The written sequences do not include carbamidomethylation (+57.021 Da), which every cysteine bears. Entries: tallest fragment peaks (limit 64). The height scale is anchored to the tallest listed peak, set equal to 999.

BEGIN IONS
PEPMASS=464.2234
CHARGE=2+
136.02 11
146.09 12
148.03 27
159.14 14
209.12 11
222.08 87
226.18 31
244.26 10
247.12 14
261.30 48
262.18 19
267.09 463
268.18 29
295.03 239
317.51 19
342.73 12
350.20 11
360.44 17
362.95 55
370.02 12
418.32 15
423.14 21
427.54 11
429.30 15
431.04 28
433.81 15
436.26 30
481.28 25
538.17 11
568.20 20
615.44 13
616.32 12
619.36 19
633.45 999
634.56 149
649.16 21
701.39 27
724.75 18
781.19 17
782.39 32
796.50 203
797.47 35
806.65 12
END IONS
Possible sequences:
#1 MYWSVNK | high, 99%
Modifications: none
Chemical formula: C43H62N10O11S
Monoisotopic mass: 926.4320 Da
Matched intensity: 75%
Backbone bonds with an ion: 5 of 6
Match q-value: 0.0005
Source protein: Teichoic acid poly(glycerol phosphate) polymerase (tagF, P13485)
Protein positions: 414-420
Taxon: Bacillus subtilis
Precursor neutral mass: 926.432 Da
Peaks accounted for:
- 261.30: y2
- 267.09: a2
- 295.03: b2
- 481.28: b3
- 568.20: b4
- 633.45: y5
- 634.56: y5 M+1
- 796.50: y6
- 797.47: y6 M+1

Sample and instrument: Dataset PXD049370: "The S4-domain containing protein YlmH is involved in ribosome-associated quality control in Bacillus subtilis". Material from Bacillus subtilis subsp. subtilis str. 168 was analysed. Conditions of this sample: strain: 168; material: cells; medium: LB; extract: anti-FLAG affinity pull-down, in-gel tryptic digest. The proteins had been digested by trypsin. The instrument used was Q Exactive Plus. Fragment tolerance: 0.5 m/z.